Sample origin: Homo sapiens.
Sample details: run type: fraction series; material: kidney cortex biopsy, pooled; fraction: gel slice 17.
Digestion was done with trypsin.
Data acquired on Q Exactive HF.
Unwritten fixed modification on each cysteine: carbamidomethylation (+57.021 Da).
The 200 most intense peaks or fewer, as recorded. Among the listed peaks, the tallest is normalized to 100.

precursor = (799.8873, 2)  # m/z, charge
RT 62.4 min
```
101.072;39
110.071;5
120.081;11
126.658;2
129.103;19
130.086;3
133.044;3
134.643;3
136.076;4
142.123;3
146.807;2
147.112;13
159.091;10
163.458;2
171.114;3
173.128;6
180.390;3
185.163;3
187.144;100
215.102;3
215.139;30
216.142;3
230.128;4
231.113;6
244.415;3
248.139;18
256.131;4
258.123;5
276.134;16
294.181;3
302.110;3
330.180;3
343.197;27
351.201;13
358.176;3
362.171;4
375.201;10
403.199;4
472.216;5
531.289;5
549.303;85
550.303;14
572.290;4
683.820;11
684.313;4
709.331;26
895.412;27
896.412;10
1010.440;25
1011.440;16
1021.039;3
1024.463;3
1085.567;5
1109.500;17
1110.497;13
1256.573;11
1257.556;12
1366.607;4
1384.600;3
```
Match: TIQFVDWCPTGFK
ID confidence: 0.99
Precursor mass error: +0.1 ppm
Intensity explained: 85%
Cleavages seen: 10 of 12
Interpreted peaks: imm(Q) (101.072), imm(F) (120.081), y(1)-H2O (129.103), y(1)-NH3 (130.086), imm(C(cam)) (133.044), y(1) (147.112), imm(W) (159.091), a(2) (187.144), internal VD (215.102), b(2) (215.139), b(2) 13C (216.142), internal QF-CO (248.139), internal PTG (256.131), internal QF (276.134), y(2) (294.181), internal DW (302.110), b(3) (343.197), y(3) (351.201), internal FVD (362.171), internal QFV (375.201), internal PTGF (403.199), y(5)-H2O (531.289), y(5) (549.303), y(5) 13C (550.303), y(11)-H2O^2+ (683.820), y(11)-NH3^2+ (684.313), y(6) (709.331), y(7) (895.412), y(7) 13C (896.412), y(8) (1010.440), y(8) 13C (1011.440), y(9) (1109.500), y(9) 13C (1110.497), y(10) (1256.573)